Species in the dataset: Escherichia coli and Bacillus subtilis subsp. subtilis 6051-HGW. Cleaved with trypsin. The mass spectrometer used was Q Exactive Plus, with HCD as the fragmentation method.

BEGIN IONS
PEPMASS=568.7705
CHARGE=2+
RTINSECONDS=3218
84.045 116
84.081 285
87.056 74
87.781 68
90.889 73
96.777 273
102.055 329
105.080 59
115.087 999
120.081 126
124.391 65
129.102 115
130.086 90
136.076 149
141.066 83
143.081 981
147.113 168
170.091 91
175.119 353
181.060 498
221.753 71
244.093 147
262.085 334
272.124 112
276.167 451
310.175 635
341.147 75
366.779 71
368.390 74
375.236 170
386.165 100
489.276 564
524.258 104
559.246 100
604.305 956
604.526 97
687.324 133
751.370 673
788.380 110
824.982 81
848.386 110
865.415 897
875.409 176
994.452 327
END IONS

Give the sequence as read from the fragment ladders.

Neutral precursor mass: 1135.526 Da, from m/z 568.7705 at charge 2+.

y-ion ladder, read starting at the C-terminus, from H2O plus a proton (19.018):
y1 175.119: +156.101 = R
y2 276.167: +101.048 = T
y3 375.236: +99.069 = V
y4 489.276: +114.040 = N
y5 604.305: +115.029 = D
y6 751.370: +147.065 = F
y7 865.415: +114.045 = N
y8 994.452: +129.037 = E
From: last y ion; to: whole peptide (MH+); difference: 142.08 = perhaps A + A

b ladder from the N-terminus, baseline proton = 1.007:
b2 143.081: +142.074 = perhaps A + A
b3 272.124: +129.043 = E
b4 386.165: +114.041 = N

Putting the steps together: {142.074}ENFDNVTR. This is not a full sequence.

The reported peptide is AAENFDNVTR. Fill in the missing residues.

142.074 Da is AA, whose residues add up to 142.074.
Calculated mass 1135.526 Da; observed 1135.526 Da.

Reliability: 99%
Ion assignments: E-H2O immonium (84.045); N immonium (87.056); E immonium (102.055); a2 (115.087); F immonium (120.081); b2 (143.081); y1 (175.119); internal-EN (244.093); b3 (272.124); y2 (276.167); y3 (375.236); b4 (386.165); y4 (489.276); y5 (604.305); y6 (751.370); y7-NH3 (848.386); y7 (865.415); y8 (994.452)